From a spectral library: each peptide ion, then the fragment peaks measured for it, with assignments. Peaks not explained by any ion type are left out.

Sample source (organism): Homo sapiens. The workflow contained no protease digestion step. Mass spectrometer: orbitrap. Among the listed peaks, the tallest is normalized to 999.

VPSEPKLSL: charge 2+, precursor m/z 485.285
	70.064; 396 = immonium P
	72.081; 261 = immonium V
	84.045; 21 = immonium E-H2O
	84.081; 40 = immonium K-NH3
	86.097; 217 = immonium L/I
	102.055; 11 = immonium E
	132.102; 63 = y(1)
	157.097; 42 = int. PS-CO
	169.133; 109 = a(2)
	185.092; 77 = int. PS
	197.128; 70 = b(2)
	201.122; 22 = y(2)-H2O
	219.134; 114 = y(2)
	226.155; 141 = int. PK
	296.123; 41 = int. PSE-H2O
	314.135; 45 = int. PSE
	339.237; 47 = int. PKL
	426.271; 23 = int. PKLS
	460.309; 11 = y(4)
	539.280; 25 = int. PSEPK
	539.360; 11 = y(5)-H2O
	557.365; 340 = y(5)
	652.367; 58 = int. PSEPKL
	668.396; 36 = y(6)-H2O
	686.405; 59 = y(6)
	755.425; 11 = y(7)-H2O
	773.435; 199 = y(7)
	852.482; 71 = y(8)-H2O
	870.494; 999 = y(8)
Match confidence: very high

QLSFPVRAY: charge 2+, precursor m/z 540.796
	84.045; 54 = immonium Q-NH3
	86.097; 205 = immonium L/I
	101.071; 51 = a(1)
	120.081; 413 = immonium F
	136.075; 176 = immonium Y
	169.133; 36 = int. PV-CO
	182.081; 74 = y(1)
	197.129; 134 = int. PV
	214.155; 200 = a(2)
	224.139; 118 = b(2)-H2O
	225.121; 36 = b(2)-NH3
	242.150; 60 = b(2)
	253.118; 11 = y(2)
	311.172; 53 = b(3)-H2O
	312.155; 39 = b(3)-NH3
	329.183; 38 = b(3)
	353.229; 31 = int. PVR
	392.190; 22 = y(3)-NH3
	409.221; 32 = y(3)
	424.268; 12 = int. PVRA
	458.234; 12 = b(4)-H2O
	508.283; 45 = y(4)
	532.289; 21 = precursor-NH3^2+
	588.309; 42 = y(5)-NH3
	605.340; 999 = y(5)
	752.410; 173 = y(6)
	821.422; 11 = y(7)-H2O
	839.439; 739 = y(7)
	952.517; 24 = y(8)
Match confidence: very high